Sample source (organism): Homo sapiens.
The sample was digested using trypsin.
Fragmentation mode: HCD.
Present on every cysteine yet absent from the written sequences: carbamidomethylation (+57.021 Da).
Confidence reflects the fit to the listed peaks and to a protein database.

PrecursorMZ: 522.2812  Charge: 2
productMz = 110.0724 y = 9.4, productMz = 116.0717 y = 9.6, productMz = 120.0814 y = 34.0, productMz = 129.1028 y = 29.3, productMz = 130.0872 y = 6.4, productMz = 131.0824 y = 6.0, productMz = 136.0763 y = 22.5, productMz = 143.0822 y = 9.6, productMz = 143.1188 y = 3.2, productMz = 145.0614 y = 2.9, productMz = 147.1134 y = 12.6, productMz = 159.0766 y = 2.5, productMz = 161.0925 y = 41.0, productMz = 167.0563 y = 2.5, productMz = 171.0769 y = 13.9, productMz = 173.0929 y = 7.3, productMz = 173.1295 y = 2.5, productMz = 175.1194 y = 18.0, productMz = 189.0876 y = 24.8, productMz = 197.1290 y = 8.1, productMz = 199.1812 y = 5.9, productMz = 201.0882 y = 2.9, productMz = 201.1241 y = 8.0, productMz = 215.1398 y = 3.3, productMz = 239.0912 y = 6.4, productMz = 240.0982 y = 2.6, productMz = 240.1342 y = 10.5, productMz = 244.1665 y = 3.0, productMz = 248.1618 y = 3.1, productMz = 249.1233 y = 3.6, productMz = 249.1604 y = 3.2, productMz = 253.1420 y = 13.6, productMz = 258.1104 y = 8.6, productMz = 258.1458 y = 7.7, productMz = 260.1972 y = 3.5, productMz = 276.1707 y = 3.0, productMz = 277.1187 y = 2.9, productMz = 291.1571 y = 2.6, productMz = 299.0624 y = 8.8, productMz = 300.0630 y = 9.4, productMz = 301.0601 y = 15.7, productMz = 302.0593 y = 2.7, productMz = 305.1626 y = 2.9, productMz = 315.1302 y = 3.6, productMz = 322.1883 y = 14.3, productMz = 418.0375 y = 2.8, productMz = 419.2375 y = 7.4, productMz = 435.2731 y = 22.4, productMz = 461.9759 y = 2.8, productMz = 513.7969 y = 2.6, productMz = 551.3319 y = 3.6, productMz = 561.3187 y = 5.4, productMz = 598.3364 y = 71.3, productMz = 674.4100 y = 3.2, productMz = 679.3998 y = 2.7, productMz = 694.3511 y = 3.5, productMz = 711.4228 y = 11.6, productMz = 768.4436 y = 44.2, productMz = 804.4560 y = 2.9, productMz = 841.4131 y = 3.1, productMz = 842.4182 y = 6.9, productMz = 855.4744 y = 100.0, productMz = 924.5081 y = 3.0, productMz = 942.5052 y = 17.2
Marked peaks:
- y1 +R, 175.12
- y2 +F, 322.19
- y3 +I, 435.27
- y4 +Y, 598.34
- y5 +L, 711.42
- y6 +G, 768.44
- y7 +S, 855.47
- y8 +S, 942.51
- b2 +TS, 189.09
- y2-17, 305.16
- y4-17^2, 291.16
- y7-18^2, 419.24
- b2-18, 171.08
- b3-18, 258.11
- b4-18, 315.13
- a2, 161.09
- int SG, 145.06
- int SGL-18, 240.13
- int SGL, 258.15
- imm(F), 120.08
- imm(Y), 136.08
Sequence: TSSGLYIFR
Assignment confidence: 99%
Modified residues: none
Elemental formula: C48H74N12O14
Theoretical neutral mass: 1042.5447 Da
Share of listed intensity explained: 66%
Bond coverage: 8 of 8
Protein match: Breast cancer type 2 susceptibility protein (BRCA2, P51587)
Observed mass: 1042.548 Da
Order not shown by the fragments: none